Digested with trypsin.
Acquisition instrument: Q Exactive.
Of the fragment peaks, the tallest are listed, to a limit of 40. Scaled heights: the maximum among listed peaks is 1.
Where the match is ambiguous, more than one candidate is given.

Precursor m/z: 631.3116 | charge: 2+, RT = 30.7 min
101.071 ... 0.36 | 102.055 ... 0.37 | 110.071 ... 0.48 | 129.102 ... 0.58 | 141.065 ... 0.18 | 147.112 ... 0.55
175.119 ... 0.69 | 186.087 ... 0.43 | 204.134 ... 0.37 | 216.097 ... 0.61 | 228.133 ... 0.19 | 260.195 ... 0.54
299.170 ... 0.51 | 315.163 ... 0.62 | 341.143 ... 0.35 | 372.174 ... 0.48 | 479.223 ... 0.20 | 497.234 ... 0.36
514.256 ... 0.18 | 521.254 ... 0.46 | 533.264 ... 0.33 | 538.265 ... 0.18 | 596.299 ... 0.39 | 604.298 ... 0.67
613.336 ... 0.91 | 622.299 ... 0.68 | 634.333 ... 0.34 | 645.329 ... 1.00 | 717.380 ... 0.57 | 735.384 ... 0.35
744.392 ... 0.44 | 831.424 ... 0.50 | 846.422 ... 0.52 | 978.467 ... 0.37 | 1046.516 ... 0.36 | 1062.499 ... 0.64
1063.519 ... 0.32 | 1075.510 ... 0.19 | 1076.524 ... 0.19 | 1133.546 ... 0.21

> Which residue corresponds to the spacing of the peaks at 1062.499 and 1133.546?
Gap 71.047: alanine (A), residue mass 71.037.

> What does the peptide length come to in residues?
Residues: 11.

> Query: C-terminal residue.
That is arginine (R).

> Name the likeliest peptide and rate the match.
QASEELAETQR [probable, 90%]

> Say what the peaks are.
{"y1": 175.119, "y4": 533.264, "y5": 604.298, "y6": 717.380, "y7": 846.422, "y9": 1062.499, "y10": 1133.546, "y8-H2O²⁺": 479.223, "a1": 101.071, "p-H2O²⁺": 622.299, "int(EEL)": 372.174, "immonium E": 102.055}
Probably co-isolated: ANPDQTLSTEGK (2+, m/z 630.81): y1 147.112, b2 186.087, y2 204.134, y5 521.254, y6 634.333, y7 735.384, y9 978.467